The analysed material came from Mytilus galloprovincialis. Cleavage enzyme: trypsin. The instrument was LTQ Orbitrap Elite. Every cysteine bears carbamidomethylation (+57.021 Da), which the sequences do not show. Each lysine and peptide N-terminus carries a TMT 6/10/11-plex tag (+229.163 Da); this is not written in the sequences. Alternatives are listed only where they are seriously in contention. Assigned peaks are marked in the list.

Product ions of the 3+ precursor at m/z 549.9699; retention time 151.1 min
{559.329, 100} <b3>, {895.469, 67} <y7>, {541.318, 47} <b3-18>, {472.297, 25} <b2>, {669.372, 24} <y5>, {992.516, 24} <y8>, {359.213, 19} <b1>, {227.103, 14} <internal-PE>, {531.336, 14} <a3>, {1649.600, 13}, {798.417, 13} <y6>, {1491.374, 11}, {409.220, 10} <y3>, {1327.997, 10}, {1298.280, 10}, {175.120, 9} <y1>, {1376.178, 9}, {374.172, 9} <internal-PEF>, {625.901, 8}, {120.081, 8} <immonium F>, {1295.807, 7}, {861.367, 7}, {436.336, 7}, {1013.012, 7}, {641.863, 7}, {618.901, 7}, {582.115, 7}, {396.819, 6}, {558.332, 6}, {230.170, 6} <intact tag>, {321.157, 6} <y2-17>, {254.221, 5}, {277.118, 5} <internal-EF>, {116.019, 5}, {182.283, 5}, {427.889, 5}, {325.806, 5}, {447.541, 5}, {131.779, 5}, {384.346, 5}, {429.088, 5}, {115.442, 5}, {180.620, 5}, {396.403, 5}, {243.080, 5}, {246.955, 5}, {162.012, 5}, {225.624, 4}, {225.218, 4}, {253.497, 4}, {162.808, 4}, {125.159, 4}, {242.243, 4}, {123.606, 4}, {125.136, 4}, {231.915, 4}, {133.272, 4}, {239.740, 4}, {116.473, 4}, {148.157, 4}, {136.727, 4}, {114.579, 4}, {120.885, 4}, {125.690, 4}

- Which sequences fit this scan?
  EISPPPEFLAYR (very high, 99%)

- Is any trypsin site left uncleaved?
  Zero missed sites.